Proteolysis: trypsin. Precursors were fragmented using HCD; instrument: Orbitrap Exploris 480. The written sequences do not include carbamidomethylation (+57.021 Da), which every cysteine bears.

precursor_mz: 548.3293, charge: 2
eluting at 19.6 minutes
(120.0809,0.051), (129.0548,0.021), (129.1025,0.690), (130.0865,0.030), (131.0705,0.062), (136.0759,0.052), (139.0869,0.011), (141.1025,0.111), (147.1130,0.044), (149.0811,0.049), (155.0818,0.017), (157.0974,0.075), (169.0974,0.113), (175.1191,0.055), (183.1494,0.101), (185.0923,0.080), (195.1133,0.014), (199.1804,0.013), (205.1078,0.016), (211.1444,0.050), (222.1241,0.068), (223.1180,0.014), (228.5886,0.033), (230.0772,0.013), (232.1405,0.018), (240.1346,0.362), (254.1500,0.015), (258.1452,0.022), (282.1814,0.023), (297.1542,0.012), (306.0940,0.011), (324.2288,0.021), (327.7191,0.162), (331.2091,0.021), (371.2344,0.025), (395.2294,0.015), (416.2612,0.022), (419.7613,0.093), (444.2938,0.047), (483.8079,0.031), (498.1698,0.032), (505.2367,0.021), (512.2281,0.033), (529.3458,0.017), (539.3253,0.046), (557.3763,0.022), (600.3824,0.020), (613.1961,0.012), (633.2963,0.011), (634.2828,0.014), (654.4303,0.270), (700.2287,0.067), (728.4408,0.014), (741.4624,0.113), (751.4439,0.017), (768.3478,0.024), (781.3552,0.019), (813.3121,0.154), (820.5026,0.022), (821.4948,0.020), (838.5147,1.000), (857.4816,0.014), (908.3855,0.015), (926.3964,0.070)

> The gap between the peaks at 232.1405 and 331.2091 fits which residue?
The separation is 99.0686, consistent with valine (V) at residue mass 99.0684.

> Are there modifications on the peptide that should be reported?
No, none to report.

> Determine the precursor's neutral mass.
Neutral mass = 2 × (m/z − 1.00728) = 1094.644 Da.

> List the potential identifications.
EKPSPLLVGR
Estimated confidence: very high

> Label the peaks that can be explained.
838.5147 [y8] | 129.1025 [internal VG-CO] | 240.1346 [b2-H2O] | 654.4303 [y6] | 327.7191 [y6(2+)] | 741.4624 [y7] | 183.1494 [internal PL-CO] | 419.7613 [y8(2+)] | 185.0923 [internal PS] | 157.0974 [internal VG] | 175.1191 [y1] | 211.1444 [internal PL] | 444.2938 [y4] | 539.3253 [p-H2O(2+)] | 483.8079 [y9(2+)] | 371.2344 [y7(2+)] | 557.3763 [y5] | 258.1452 [b2] | 820.5026 [y8-H2O] | 324.2288 [internal PLL] | 331.2091 [y3] | 821.4948 [y8-NH3] | 232.1405 [y2] | 395.2294 [internal PSPL]